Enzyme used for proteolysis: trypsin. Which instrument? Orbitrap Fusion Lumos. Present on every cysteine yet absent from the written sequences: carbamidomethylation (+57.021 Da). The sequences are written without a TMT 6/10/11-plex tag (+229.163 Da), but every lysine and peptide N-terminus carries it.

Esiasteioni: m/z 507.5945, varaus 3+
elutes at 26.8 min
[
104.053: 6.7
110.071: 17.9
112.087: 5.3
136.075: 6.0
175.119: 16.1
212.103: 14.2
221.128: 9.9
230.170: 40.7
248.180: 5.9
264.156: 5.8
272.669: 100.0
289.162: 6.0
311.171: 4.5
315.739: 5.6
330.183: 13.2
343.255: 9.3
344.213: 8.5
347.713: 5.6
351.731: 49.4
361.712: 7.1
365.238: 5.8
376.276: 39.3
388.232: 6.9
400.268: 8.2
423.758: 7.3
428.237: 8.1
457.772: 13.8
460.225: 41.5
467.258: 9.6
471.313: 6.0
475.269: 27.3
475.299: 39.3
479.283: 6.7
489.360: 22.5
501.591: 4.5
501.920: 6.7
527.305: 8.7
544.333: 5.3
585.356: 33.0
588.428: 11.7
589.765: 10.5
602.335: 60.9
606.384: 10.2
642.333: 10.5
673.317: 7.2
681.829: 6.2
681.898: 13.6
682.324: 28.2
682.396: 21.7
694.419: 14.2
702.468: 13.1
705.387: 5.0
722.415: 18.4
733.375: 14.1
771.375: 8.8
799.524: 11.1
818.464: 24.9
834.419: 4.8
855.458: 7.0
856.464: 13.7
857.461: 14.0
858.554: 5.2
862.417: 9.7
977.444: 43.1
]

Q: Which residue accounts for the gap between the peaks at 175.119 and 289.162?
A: The observed gap, 114.043, agrees with the residue mass of asparagine (N), 114.043.

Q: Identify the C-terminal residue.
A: Arginine, symbol R.

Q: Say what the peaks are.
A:
mz,ion
272.669,y4++
602.335,b4
977.444,b7
460.225,y7++
230.170,intact tag
175.119,y1
733.375,b5
330.183,y5++
589.765,y10++
642.333,y5-NH3
862.417,b6
343.255,b1
771.375,y6-NH3
527.305,y4-NH3
428.237,y3-NH3
501.920,prec-NH3+++
104.053,imm. M
289.162,y2
264.156,y4-NH3++
112.087,imm. R-NH3
544.333,y4
834.419,a6
501.591,prec-H2O+++

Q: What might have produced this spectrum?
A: LGSDMEDVRNR (99%)

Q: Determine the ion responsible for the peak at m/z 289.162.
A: The ion y2 accounts for m/z 289.162: the last 2 residues (NR), charge 1+.